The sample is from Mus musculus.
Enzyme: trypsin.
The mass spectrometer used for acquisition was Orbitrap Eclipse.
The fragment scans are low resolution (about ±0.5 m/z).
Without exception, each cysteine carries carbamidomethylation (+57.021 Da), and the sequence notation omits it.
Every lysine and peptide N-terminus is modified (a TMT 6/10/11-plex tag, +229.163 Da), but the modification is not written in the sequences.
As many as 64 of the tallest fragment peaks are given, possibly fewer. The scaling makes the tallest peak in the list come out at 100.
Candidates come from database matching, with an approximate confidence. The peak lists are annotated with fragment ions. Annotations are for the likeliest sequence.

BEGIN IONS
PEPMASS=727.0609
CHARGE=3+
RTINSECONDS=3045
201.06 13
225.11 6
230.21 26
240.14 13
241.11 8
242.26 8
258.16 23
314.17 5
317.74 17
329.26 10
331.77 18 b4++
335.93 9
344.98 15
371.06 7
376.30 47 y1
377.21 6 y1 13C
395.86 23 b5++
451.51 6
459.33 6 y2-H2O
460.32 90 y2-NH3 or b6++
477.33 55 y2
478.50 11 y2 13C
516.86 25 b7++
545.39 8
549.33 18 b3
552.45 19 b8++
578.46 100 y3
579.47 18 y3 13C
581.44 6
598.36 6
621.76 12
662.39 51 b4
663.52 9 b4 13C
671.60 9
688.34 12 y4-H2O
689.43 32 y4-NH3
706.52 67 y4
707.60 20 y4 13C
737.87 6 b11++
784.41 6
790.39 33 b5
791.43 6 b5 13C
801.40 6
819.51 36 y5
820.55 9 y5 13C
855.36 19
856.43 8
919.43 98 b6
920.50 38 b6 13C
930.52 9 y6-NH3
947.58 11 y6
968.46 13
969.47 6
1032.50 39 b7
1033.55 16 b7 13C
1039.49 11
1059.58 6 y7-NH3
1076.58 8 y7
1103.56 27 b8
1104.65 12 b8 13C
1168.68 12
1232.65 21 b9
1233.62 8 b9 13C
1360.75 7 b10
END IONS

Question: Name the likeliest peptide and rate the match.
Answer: DM[+15.9949]GLQELAEQLQTTK
Assignment confidence: 0.99
Also possible: none close